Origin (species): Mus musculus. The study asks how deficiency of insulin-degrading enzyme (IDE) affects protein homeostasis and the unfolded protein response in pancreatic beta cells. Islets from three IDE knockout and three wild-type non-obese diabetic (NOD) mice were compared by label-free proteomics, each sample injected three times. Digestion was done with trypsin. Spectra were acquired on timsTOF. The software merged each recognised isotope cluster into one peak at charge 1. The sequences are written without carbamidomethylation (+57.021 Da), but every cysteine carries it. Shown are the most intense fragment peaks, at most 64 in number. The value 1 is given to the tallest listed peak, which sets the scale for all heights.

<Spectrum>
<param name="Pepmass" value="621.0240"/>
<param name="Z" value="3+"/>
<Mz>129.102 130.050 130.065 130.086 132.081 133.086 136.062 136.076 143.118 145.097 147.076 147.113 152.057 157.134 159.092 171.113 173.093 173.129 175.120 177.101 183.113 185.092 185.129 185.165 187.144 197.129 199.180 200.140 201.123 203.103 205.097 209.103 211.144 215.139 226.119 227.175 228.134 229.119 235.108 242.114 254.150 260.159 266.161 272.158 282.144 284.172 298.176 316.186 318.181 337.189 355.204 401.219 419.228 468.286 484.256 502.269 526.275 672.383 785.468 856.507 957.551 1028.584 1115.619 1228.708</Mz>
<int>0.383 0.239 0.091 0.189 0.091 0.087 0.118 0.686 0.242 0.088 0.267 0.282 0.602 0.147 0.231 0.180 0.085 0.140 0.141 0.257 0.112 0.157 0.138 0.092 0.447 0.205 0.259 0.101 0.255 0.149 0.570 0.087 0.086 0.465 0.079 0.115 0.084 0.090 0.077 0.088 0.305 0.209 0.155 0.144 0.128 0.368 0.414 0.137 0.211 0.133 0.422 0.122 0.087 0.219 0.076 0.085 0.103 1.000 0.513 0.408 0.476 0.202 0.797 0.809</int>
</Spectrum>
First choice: FGLTTILSATALGFLAHK (0.99)
Modifications: none
Molecular formula: C88H141N21O23
Intensity explained: 74%
Bonds covered: 13 of 17
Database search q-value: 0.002
Taxon: Mus musculus
Order not shown by the fragments: F1-G2, T5-I6, G13-L15
Labelled peaks:
y6 672.383
y12 1228.708
y11 1115.619
b2 205.097
y7 785.468
y9 957.551
int LT 215.139
int LT-CO 187.144
y3 355.204
int LTT-H2O 298.176
y8 856.507
y1-H2O 129.102
y2 284.172
int GLT-H2O 254.150
y1 147.113
int IL-CO 199.180
a2 177.101
int LS 201.123
int GL-CO 143.118
b3 318.181
int LT-H2O 197.129
y10 1028.584
y1-NH3 130.086
int GL 171.113
int TT-H2O 185.092
y2-H2O 266.161
int TT 203.103
int AL-CO 157.134
int GLT 272.158
int LS-CO 173.129
int AL 185.129
int LTT 316.186
b4-H2O 401.219
int IL 227.175
int LS-H2O 183.113
int AT-CO 145.097
b4 419.228
int AH 209.103
int AT 173.093
b5-H2O 502.269